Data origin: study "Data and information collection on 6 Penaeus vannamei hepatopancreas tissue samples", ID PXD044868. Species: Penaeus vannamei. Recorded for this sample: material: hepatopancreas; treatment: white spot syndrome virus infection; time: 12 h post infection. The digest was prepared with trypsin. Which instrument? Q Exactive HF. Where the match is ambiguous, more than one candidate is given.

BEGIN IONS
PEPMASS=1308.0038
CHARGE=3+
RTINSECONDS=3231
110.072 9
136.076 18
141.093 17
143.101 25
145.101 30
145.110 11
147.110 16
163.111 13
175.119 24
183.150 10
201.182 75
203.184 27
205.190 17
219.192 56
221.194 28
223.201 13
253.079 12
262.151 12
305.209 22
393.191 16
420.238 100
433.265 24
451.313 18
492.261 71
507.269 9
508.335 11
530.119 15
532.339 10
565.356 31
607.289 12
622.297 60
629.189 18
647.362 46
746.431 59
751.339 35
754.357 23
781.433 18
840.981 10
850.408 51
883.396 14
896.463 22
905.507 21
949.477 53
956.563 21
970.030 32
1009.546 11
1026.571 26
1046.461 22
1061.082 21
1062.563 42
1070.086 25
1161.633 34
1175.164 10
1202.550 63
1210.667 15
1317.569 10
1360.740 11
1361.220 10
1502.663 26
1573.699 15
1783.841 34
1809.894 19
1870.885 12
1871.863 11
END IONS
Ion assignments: 175.119: y1 +R; 262.151: y2 +S; 393.191: y3 +M; 492.261: y4 +V; 607.289: y5 +D; 754.357: y6 +F; 883.396: y7 +E; 1046.461: y8 +Y; 1202.550: y10 +GV; 1317.569: y11 +D; 1502.663: y13 +GQ; 1573.699: y14 +A; 1783.841: y16 +PL; 1870.885: y17 +S; 420.238: b1 +(+304.21)-D; 507.269: b2 +S; 622.297: b3 +D; 751.339: b4 +E; 850.408: b5 +V; 949.477: b6 +V; 1062.563: b7 +I; 1161.633: b8 +V; 840.981: b10²⁺ +SK(+304.21); 905.507: b11²⁺ +E; 970.030: b12²⁺ +E; 1026.571: b13²⁺ +L; 1070.086: b14²⁺ +S; 1175.164: b16²⁺ +PL; 1210.667: b17²⁺ +A; 1360.740: b20²⁺ +GQD; 1061.082: b14-H2O²⁺; 136.076: immonium Y
Candidates:
1) (+304.21)-DSDEVVIVSK(+304.21)EELSPLAGQDGVYEFDVMSR | 99%
PTMs: an iTRAQ 8-plex tag on the N-terminus and an iTRAQ 8-plex tag on K10 | Precursor error: +2.1 ppm | Share of listed intensity explained: 56% | Bond coverage: 25 of 29 | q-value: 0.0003 | Protein match: Dolichyl-diphosphooligosaccharide--protein glycosyltransferase subunit 2 (C7M84_014726, A0A3R7QH39) | Residues: 338-367 | Organism: Penaeus vannamei | Observed mass: 3920.990 Da